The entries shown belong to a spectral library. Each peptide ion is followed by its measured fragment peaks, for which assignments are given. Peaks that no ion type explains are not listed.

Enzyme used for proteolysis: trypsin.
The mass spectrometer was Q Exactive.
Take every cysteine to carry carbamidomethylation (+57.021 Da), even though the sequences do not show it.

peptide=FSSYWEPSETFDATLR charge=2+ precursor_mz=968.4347
1136.548=1.000 = y10
1265.594=0.239 = y11
460.285=0.192 = y4
159.090=0.166 = imm. W
1451.681=0.150 = y12
304.127=0.140 = b3-H2O
175.117=0.122 = y1
235.106=0.108 = b2
1039.508=0.057 = y9
207.111=0.045 = a2
823.423=0.040 = y7
217.097=0.038 = b2-H2O
227.101=0.032 = int EP
215.138=0.030 = int TL
322.142=0.029 = b3
197.127=0.029 = int TL-H2O
Chance of being right: 90%

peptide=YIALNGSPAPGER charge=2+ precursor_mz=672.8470
249.158=1.000 = a2
277.153=0.669 = b2
626.322=0.657 = y6
884.417=0.611 = y9
1068.535=0.556 = y11
348.190=0.519 = b3
770.375=0.450 = y8
997.501=0.338 = y10
157.133=0.316 = int IA-CO
175.118=0.293 = y1
458.231=0.232 = y4
185.127=0.191 = int IA
713.355=0.146 = y7
441.206=0.137 = y4-NH3
1051.512=0.119 = y11-NH3
867.391=0.076 = y9-NH3
980.467=0.038 = y10-NH3
228.133=0.037 = int LN
172.070=0.033 = int NG
529.269=0.029 = y5
259.103=0.027 = int NGS
158.091=0.023 = y1-NH3
299.171=0.022 = int ALN
Chance of being right: 99%

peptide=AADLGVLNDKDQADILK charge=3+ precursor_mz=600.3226
258.107=1.000 = b3
286.138=0.356 = int DLG
260.195=0.327 = y2
714.883=0.287 = y13++
1159.589=0.236 = y10
802.424=0.173 = y7
636.838=0.155 = y11++
829.441=0.152 = y15++ isotope
1272.674=0.151 = y11
373.279=0.139 = y3
270.179=0.133 = int LGV
828.939=0.122 = y15++
930.519=0.117 = y8
687.401=0.116 = y6
1045.545=0.116 = y9
771.433=0.091 = y14++
686.369=0.079 = y12++
580.302=0.079 = y10++
242.185=0.076 = y2-H2O
1142.567=0.075 = y10-NH3
488.309=0.068 = y4
428.205=0.066 = b5
559.337=0.066 = y5
300.154=0.065 = int ADL
357.173=0.062 = int ADLG
Chance of being right: 99%